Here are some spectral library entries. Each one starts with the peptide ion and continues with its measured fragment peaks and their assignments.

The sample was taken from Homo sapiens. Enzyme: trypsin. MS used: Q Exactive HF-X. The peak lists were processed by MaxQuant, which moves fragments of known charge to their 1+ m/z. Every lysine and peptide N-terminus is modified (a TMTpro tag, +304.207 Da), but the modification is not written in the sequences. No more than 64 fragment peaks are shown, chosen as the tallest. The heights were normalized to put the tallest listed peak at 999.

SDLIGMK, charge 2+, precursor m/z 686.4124
110.072 78
169.134 41
173.150 54
175.119 87
179.170 48
197.129 85
230.170 472
232.177 104
233.180 183
253.118 43
296.197 53
305.214 378 intact tag
323.224 35
364.252 59 a1
385.256 53
388.288 169
392.247 256 b1
398.780 51
409.273 76
451.320 441 y1
461.305 55
478.245 73
484.263 45
507.274 999 b2
582.362 142 y2
592.363 110 a3
603.890 35
620.359 738 b3
639.383 761 y3
663.416 79
664.413 157
667.422 56
668.428 61
669.430 150
705.449 132 a4
733.443 496 b4
752.467 211 y4
790.464 337 b5
824.549 149
832.540 45
837.554 54
859.531 123
865.552 285 y5
893.510 62 a6
921.505 134 b6
931.607 43
939.515 51
959.600 67
962.612 36
964.619 75
980.573 64 y6
987.541 66
992.676 235
1020.671 250
1067.609 93
1091.746 72
1119.740 121
1139.645 43
1142.655 71
1193.669 60
1197.674 68
1210.683 591
1215.697 844
1371.819 636 precursor
ID confidence: very strong

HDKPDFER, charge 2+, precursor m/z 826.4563
112.087 17 imm. R-NH3
116.071 15
138.055 15
175.119 219 y1
209.705 33
209.713 29
230.170 62
232.177 15
233.180 28
300.448 20
304.161 14 y2
305.214 68 intact tag
388.288 30
414.279 36 a1
416.194 14
434.204 16 y3-NH3
442.274 69 b1
451.230 422 y3
495.305 21
529.380 13
549.231 25 y4-NH3
557.301 173 b2
566.257 39 y4
601.345 23 b5++
645.390 30 internal-DKP
663.310 133 y5
674.351 17
748.409 17
829.468 30
834.484 15
921.501 23
934.476 78
938.487 40
940.495 50
989.604 40 b3
1040.545 51
1044.556 14
1046.564 36
1078.587 43 y6-NH3
1095.613 548 y6
1201.682 79 b5
1210.639 61 y7
1316.658 30
1320.660 40
1334.667 20
1339.691 14
1347.699 34
1404.718 21
1419.730 45
1422.746 48
1430.737 38
1434.743 40
1456.724 19
1473.746 173
1476.758 111
1479.763 88
1489.783 41
1490.770 663
1495.784 999
1518.762 33
1522.774 62
1591.873 28
1634.882 50
1651.908 749 precursor
ID confidence: very strong